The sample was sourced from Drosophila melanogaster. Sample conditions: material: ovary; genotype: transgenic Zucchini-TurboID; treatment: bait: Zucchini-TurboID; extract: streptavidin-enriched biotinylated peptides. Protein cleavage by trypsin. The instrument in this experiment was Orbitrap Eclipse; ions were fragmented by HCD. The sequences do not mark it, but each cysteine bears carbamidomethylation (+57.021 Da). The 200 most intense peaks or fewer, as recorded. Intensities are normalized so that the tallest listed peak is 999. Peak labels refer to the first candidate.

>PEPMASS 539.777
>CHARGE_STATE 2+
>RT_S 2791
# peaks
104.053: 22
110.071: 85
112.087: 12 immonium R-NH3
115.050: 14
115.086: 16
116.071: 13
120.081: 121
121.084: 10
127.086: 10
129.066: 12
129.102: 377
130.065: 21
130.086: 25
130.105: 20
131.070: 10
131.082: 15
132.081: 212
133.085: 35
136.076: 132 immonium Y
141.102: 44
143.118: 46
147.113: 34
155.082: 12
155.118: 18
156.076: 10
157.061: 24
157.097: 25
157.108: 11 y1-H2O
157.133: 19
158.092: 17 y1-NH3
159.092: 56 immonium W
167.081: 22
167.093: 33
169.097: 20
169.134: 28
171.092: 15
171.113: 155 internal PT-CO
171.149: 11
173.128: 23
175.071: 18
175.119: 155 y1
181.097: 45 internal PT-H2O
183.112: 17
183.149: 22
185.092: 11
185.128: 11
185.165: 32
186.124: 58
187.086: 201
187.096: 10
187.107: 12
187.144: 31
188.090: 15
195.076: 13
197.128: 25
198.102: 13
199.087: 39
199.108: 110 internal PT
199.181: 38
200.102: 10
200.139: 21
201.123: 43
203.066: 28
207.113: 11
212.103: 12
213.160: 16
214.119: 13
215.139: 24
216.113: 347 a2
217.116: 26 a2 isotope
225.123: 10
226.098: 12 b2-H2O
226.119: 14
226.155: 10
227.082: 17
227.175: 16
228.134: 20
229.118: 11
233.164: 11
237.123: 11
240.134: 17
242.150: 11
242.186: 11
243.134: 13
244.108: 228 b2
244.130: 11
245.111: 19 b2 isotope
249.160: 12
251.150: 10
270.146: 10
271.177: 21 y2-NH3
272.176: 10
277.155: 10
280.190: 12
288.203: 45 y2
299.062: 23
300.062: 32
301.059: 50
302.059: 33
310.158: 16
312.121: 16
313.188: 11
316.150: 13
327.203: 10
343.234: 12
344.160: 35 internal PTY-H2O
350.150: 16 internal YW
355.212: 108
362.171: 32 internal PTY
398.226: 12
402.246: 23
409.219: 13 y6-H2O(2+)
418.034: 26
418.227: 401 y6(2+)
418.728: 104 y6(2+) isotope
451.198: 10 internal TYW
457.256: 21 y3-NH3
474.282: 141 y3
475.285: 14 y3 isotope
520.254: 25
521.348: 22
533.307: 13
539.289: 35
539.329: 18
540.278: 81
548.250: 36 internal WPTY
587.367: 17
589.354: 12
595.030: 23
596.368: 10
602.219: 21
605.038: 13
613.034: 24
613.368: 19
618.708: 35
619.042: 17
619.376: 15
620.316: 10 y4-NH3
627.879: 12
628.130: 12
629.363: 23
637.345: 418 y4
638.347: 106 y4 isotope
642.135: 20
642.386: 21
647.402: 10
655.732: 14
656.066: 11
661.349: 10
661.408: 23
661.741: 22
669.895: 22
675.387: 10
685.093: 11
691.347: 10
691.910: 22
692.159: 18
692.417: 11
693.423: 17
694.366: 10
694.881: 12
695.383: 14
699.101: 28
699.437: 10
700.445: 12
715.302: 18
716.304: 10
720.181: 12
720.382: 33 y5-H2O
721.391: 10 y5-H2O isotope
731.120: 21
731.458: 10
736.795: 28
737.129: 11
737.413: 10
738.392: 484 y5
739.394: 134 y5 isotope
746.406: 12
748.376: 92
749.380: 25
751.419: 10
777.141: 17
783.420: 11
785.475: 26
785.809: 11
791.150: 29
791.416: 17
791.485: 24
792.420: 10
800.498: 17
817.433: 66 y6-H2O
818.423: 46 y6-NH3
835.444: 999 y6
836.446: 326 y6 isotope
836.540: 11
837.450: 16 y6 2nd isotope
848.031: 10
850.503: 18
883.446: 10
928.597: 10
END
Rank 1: GWPTYWIR [near certain, 99%]
Modifications: none
Calculated mass: 1077.5396 Da
Share of listed intensity explained: 55%
Cleavages seen: 6 of 7
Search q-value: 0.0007
From protein: LD21615p (Dmel\CG2875, Q9W4R1)
Organism: Drosophila melanogaster